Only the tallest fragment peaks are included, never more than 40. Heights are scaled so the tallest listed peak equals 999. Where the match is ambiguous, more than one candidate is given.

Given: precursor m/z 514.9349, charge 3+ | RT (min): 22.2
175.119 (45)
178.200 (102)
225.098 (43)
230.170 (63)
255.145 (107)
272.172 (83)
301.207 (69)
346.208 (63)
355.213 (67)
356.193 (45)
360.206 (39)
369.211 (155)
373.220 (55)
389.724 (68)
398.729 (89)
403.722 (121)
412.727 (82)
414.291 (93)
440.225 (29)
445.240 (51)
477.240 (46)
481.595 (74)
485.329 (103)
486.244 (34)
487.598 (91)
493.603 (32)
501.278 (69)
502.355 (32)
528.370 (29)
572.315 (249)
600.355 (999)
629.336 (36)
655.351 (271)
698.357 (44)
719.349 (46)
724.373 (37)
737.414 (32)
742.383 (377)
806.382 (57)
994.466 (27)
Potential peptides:
* [+229.1629]-ALADHSM[+15.9949]AQTPR - confident, 99%
Precursor mass error: +0.4 ppm; Intensity explained: 80%; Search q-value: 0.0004; Protein's organism: Mus musculus; Neutral mass: 1541.783 Da; Residues whose order the peaks leave open: none
What each peak is: [(175.119, "y(1) +R"), (272.172, "y(2) +P"), (373.220, "y(3) +T"), (501.278, "y(4) +Q"), (572.315, "y(5) +A"), (719.349, "y(6) +M[+15.9949]"), (806.382, "y(7) +S"), (301.207, "b(1) +[+229.1629]-A"), (414.291, "b(2) +L"), (485.329, "b(3) +A"), (600.355, "b(4) +D"), (737.414, "b(5) +H"), (369.211, "b(5)++"), (412.727, "b(6)++ +S"), (486.244, "b(7)++ +M[+15.9949]"), (255.145, "y(2)-NH3"), (356.193, "y(3)-NH3"), (655.351, "y(6)-CH4SO"), (742.383, "y(7)-CH4SO"), (994.466, "y(9)-CH4SO"), (360.206, "b(5)-H2O++"), (403.722, "b(6)-H2O++"), (477.240, "b(7)-H2O++"), (493.603, "parent-CH4SO+++"), (225.098, "internal HS"), (230.170, "cleaved tag")]

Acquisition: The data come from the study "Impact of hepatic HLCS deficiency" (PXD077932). Derived from Mus musculus. Conditions of this sample: run type: fraction series; material: liver; genotype: Hlcs floxed; time: 24 h fasted; tmt mix: eGFP-injected control and iCre-injected Hlcs liver knockout; fraction: 20. Proteins were proteolysed with trypsin. Data were collected with HCD fragmentation on Orbitrap Fusion Lumos.